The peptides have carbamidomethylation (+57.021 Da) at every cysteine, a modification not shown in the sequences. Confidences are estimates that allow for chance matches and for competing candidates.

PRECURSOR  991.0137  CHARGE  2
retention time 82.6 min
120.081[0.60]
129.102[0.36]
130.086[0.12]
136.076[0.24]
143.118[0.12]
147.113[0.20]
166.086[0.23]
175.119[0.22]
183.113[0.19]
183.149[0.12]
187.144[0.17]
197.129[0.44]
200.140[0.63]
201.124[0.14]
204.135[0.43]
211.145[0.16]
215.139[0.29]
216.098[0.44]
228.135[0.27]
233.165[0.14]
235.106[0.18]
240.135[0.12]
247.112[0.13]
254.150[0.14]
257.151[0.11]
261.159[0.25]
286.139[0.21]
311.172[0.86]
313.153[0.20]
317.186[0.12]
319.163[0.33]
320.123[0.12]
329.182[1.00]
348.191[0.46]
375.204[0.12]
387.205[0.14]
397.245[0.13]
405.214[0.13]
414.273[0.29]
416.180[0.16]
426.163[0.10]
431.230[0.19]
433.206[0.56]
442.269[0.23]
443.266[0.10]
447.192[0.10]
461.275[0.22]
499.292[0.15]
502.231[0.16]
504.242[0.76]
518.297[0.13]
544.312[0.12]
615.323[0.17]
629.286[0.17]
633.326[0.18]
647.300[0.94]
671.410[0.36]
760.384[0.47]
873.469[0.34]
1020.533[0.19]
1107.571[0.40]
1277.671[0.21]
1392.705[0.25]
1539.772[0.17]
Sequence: LTNLFDGLSFLIE(+14.02)ANDGK
How sure: fairly high
Formula: C90H141N21O29
Precursor mass error: -3.8 ppm
Cleavages seen: 15 of 17
Protein match: Glycine reductase complex protein GrdC (grdC, Q73R51)
Location: 463-480
Neutral mass: 1980.013 Da
Residues whose order the peaks leave open: L1-T2, G7-L8
Explained peaks: y1 = 147.113; y2 = 204.135; y3 = 319.163; y4 = 433.206; y5 = 504.242; y6 = 647.300; y7 = 760.384; y8 = 873.469; y9 = 1020.533; y10 = 1107.571; y12 = 1277.671; y13 = 1392.705; y14 = 1539.772; b2 = 215.139; b3 = 329.182; b4 = 442.269; y1-H2O = 129.102; y1-NH3 = 130.086; y4-NH3 = 416.180; y6-H2O = 629.286; b2-H2O = 197.129; b3-H2O = 311.172; a2 = 187.144; a4 = 414.273; internal-LS-H2O = 183.113; internal-NL-CO = 200.140; internal-LS = 201.124; internal-TN = 216.098; internal-NL = 228.135; internal-LF-CO = 233.165; internal-SF = 235.106; internal-IE(+14.02) = 257.151; internal-LF = 261.159; internal-DGL = 286.139; internal-FDG = 320.123; internal-LSF = 348.191; internal-NLF = 375.204; internal-GLSF = 405.214; internal-LSFL = 461.275; imm F = 120.081

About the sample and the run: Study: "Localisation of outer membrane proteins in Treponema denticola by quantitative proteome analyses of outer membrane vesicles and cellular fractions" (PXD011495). The analysed material came from Treponema denticola ATCC 35405. Sample conditions: strain: ATCC 35405. The enzyme used for digestion was trypsin. Instrument = Q Exactive; fragmentation = HCD.